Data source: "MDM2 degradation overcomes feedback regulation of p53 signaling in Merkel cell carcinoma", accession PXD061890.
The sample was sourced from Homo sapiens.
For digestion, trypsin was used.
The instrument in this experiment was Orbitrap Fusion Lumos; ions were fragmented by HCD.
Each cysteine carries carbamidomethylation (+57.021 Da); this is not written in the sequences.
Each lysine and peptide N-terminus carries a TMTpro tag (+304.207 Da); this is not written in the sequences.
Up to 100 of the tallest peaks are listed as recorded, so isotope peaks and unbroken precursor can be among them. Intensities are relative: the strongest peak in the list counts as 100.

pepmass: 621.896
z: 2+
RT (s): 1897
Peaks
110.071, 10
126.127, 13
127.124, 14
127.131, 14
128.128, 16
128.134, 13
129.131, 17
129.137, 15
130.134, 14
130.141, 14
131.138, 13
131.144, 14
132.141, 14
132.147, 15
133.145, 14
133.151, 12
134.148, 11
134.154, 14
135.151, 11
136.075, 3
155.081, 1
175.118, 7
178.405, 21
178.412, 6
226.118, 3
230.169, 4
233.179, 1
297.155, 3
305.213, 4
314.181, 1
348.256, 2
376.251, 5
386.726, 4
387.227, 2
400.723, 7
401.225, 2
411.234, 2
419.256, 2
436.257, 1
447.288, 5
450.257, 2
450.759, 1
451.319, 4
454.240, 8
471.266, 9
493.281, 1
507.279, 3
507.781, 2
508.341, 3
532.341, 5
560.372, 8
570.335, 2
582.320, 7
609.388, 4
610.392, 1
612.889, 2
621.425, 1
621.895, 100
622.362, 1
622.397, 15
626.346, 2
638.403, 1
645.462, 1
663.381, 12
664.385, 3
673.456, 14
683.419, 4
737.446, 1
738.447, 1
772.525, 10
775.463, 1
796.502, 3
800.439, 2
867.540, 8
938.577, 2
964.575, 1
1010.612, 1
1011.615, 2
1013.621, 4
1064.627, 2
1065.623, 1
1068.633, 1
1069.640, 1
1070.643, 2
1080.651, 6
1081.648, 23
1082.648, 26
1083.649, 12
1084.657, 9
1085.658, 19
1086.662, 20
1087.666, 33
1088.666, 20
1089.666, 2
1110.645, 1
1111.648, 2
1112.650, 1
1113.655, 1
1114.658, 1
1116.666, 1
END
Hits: {"AALLVPGAAR": "very high"}
Modifications: only the fixed ones; Chemical formula: C50[13C]7H100N14[15N]2O14; Matched intensity: 59%; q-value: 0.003; Taxon: Homo sapiens; Peptide ends: one end was not made by the enzyme; Order not shown by the fragments: P6-A9
What each peak is: y1 = 175.118, y5 = 471.266, y6 = 570.335, y7 = 683.419, y8 = 796.502, y9 = 867.540, b1 = 376.251, b2 = 447.288, b3 = 560.372, b4 = 673.456, b5 = 772.525, y5-NH3 = 454.240, a1 = 348.256, a4 = 645.462, precursor-H2O^2 = 612.889, precursor^2 = 621.895, int. PGA = 226.118, int. PGAA = 297.155, intact tag = 305.213, tag reporter = 126.127, tag reporter = 127.124, tag reporter = 127.131, tag reporter = 128.128, tag reporter = 128.134, tag reporter = 129.131, tag reporter = 129.137, tag reporter = 130.134, tag reporter = 130.141, tag reporter = 131.138, tag reporter = 131.144, tag reporter = 132.141, tag reporter = 132.147, tag reporter = 133.145, tag reporter = 133.151, tag reporter = 134.148, tag reporter = 134.154, tag reporter = 135.151, precursor^2 isotope = 622.397